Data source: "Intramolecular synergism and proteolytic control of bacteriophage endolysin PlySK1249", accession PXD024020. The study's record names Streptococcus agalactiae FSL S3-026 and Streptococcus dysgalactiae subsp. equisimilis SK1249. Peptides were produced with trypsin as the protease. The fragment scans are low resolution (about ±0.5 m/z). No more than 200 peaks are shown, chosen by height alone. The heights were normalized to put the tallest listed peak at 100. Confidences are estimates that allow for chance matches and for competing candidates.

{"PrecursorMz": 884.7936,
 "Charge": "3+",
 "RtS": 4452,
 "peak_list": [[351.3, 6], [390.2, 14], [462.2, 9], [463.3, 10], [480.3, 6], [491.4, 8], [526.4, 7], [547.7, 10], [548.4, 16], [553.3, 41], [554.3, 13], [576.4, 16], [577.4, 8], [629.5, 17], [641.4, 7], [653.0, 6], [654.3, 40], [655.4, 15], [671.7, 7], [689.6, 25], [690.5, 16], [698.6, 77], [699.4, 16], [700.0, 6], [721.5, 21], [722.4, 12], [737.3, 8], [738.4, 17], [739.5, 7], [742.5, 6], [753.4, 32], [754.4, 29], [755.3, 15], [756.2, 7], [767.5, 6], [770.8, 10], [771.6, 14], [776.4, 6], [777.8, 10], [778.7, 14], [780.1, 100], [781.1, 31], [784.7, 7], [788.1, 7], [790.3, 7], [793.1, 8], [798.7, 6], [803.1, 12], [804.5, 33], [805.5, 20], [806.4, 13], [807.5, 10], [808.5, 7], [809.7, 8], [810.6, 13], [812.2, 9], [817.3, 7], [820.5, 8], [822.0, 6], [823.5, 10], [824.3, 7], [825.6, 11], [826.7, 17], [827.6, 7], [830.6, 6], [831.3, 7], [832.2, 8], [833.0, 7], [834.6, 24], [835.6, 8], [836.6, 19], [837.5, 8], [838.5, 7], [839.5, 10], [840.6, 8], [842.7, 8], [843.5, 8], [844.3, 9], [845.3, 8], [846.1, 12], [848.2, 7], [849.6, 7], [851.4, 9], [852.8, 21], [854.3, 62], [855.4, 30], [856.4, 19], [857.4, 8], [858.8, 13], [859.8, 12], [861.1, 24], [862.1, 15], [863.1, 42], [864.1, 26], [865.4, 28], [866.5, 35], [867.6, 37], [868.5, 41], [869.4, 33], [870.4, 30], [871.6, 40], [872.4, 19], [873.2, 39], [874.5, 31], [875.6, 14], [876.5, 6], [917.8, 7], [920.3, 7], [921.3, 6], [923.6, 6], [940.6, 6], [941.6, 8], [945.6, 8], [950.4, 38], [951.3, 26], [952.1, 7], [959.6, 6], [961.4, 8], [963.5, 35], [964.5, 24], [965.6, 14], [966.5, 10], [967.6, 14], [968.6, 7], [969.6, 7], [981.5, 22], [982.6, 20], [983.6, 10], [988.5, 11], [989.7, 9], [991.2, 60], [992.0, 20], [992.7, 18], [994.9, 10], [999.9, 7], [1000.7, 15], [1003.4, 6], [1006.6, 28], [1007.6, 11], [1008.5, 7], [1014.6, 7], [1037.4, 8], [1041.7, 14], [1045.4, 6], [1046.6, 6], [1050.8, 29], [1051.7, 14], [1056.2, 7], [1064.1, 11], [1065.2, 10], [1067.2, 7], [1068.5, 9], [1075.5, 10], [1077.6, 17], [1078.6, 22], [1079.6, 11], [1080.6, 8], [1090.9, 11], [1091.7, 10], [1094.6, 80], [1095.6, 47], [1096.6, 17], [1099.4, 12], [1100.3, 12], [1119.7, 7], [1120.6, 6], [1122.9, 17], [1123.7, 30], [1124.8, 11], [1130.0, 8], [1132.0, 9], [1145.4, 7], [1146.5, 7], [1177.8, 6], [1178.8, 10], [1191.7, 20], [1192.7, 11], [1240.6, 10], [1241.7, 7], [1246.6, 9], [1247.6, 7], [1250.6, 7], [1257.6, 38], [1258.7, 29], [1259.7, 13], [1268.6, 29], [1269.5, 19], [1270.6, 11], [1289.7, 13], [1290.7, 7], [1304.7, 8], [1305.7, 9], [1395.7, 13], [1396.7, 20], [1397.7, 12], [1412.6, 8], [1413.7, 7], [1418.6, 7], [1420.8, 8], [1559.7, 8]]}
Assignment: INNIADINLIYPETTLTVTYDQK
Conf.: near certain
Calculated mass: 2651.3694 Da | Error: -3.9 ppm
Peak annotations:
ion	m/z
y13++	780.1
b10	1094.6
y12++	698.6
y7	854.3
b18-H2O++	991.2
b10 13C	1095.6
b8	868.5
y4	553.3
y5	654.3
b11	1257.6
b17++ or y16++	950.4
b9-H2O	963.5
y6	753.4
y7 13C	855.4
b11 13C	1258.7
b19++	1050.8
y17++	1006.6
b9	981.5
y14++	836.6
b10-NH3	1077.6
b11++	629.5
y5 13C	655.4
y3	390.2
y8	967.6
y4 13C	554.3
y12	1395.7
y18++	1064.1
y9	1068.5
b8-NH3	851.4
b14++	793.1
b15++	843.5
b5	526.4
y8 13C	968.6